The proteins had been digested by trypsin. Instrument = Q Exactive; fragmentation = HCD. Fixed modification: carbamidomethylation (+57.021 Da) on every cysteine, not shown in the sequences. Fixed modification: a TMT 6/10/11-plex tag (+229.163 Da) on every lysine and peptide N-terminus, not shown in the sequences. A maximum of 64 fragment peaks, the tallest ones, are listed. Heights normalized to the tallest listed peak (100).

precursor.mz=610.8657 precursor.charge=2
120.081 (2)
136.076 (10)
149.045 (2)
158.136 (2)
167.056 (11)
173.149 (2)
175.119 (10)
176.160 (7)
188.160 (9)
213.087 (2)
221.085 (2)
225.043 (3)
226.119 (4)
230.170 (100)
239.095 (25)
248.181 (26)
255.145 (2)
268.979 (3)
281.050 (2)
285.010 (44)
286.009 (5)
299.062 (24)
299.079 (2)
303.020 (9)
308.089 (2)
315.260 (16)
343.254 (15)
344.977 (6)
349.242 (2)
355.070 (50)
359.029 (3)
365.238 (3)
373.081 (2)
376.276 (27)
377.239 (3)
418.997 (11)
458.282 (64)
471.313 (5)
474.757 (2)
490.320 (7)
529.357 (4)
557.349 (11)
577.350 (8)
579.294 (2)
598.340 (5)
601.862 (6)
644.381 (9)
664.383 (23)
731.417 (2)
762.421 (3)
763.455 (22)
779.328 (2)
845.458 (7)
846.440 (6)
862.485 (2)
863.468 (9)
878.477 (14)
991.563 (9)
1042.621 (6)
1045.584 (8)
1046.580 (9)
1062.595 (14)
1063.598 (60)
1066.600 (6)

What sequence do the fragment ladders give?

Since the precursor at m/z 610.8657 has charge 2+, its neutral mass is 1219.717 Da.

y series (read from the C-terminus; start 19.018, water plus a proton):
y1 376.276: +357.258 = K(+229.16)
y2 490.320: +114.044 = N
y3 577.350: +87.030 = S
y4 664.383: +87.033 = S
y5 763.455: +99.072 = V
y6 878.477: +115.022 = D
Step from the last y ion to MH+: 342.25 = L/I with the terminal +229.16

b series, N-terminal end first, starting from the mass of a proton (1.007):
b1 343.254: +342.247 = L/I with the terminal +229.16
b2 458.282: +115.028 = D
b3 557.349: +99.067 = V
b4 644.381: +87.032 = S
b5 731.417: +87.036 = S
b6 845.458: +114.041 = N
What remains between the final b ion and the whole peptide (MH+, less water)? 357.26 = K(+229.16)

The peptide matched here is LDVSSNK; its mass is calculated as 1219.718 Da. Caveat: nothing in these steps tells L from I.

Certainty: confident
Matched peaks: {"376.276": "y1", "490.320": "y2", "577.350": "y3", "664.383": "y4", "763.455": "y5", "878.477": "y6", "343.254": "b1", "458.282": "b2", "557.349": "b3", "644.381": "b4", "731.417": "b5", "845.458": "b6", "315.260": "a1", "529.357": "a3", "601.862": "precursor-H2O(2+)", "230.170": "tag ion"}